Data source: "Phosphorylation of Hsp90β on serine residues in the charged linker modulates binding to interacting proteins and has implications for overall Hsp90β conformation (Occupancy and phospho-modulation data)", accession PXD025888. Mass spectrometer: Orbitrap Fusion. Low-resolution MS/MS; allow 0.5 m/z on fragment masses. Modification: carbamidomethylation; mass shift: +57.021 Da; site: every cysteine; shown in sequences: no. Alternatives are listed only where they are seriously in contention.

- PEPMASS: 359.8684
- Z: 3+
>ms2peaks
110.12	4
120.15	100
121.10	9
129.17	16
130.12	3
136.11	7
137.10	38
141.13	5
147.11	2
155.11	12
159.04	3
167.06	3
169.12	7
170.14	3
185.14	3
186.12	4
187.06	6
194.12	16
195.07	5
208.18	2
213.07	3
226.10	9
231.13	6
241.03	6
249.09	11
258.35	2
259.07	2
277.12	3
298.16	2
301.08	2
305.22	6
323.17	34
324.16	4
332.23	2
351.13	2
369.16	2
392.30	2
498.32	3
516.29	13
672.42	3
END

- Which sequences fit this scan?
  1) FEEGVGK[Label:13C(6)15N(2)]PAK[Label:13C(6)15N(2)], secure, 99%

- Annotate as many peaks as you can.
  y1 +K[Label:13C(6)15N(2)] at 155.11, y2 +A at 226.10, y3 +P at 323.17, y5 +GK[Label:13C(6)15N(2)] at 516.29, y7 +GV at 672.42, b2 +FE at 277.12, y1-H2O at 137.10, y2-H2O at 208.18, y3-H2O at 305.22, a2 at 249.09, immonium F at 120.15

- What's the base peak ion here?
  The ion at m/z 120.15 is immonium F, corresponding to the immonium ion of phenylalanine.